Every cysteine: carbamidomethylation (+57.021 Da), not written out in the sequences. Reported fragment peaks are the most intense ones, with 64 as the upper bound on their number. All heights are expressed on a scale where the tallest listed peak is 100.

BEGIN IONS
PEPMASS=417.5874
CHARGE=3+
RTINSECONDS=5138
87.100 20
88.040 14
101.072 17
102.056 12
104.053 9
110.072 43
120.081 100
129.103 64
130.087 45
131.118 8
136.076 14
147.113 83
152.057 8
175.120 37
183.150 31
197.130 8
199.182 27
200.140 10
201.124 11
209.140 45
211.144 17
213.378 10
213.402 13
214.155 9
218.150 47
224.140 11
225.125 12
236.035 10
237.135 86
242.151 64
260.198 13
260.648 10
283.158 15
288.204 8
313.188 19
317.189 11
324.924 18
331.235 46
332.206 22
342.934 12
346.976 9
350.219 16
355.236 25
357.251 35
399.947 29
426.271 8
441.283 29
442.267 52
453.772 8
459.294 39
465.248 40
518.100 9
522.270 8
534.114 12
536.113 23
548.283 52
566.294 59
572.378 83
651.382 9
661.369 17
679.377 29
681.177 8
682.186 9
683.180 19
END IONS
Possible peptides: {"HVLDTLIQLAK": 0.99}
Monoisotopic mass: 1249.7394 Da
Precursor error: +0.8 ppm
Bond coverage: 9 of 10
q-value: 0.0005
Source protein: E3 ubiquitin-protein ligase HUWE1 (HUWE1, Q7Z6Z7)
Position in protein: 3335-3345
Organism: Homo sapiens
Neutral mass: 1249.740 Da
Residues whose order the peaks leave open: H1-V2
Fragment matches: b2 (237.14); y1 (147.11); y5 (572.38); internal IQ (242.15); y1-H2O (129.10); b5 (566.29); y4-NH3 (442.27); b5-H2O (548.28); y2 (218.15); y3 (331.24); y1-NH3 (130.09); a2 (209.14); immonium H (110.07); b4 (465.25); y4 (459.29); y4-H2O (441.28); b6 (679.38); internal LIQ (355.24); b3-H2O (332.21); internal QLA (313.19); immonium Q (101.07); b6-H2O (661.37); b3 (350.22); immonium D (88.04); y2-NH3 (201.12); y2-H2O (200.14); internal IQ-CO (214.16); a6 (651.38); internal IQLA (426.27)

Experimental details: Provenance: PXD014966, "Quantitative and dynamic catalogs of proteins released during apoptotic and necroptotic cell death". Species sampled: Homo sapiens. Protein digestion was performed with trypsin. Fragmentation was carried out by HCD.